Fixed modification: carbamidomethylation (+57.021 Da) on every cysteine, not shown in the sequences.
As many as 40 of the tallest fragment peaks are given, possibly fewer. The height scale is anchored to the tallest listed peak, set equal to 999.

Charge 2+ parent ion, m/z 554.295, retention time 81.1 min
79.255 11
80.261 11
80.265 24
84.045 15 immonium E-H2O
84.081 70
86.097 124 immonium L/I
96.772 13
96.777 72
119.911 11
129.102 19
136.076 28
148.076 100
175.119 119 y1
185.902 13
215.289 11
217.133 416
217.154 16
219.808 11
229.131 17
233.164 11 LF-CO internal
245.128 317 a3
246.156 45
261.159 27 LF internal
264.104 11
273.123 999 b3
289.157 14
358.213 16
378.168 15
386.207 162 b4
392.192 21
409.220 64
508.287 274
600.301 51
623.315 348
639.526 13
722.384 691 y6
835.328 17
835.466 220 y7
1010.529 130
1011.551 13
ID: GQSLGETLFR (long shot, 25%); something else (likely, 75%)
Precursor neutral mass: 1106.575 Da

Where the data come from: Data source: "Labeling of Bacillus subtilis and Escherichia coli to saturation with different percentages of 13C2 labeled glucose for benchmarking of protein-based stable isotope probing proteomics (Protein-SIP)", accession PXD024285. The study covers Escherichia coli and Bacillus subtilis subsp. subtilis 6051-HGW. Recorded for this sample: strain: ATCC 6051; material: cells; medium: Bacillus minimal medium with glucose; treatment: glucose-2-13C labeling; dose: 0% 13C2 glucose (natural abundance). Enzyme: trypsin. How were the spectra acquired? On Q Exactive Plus, using HCD.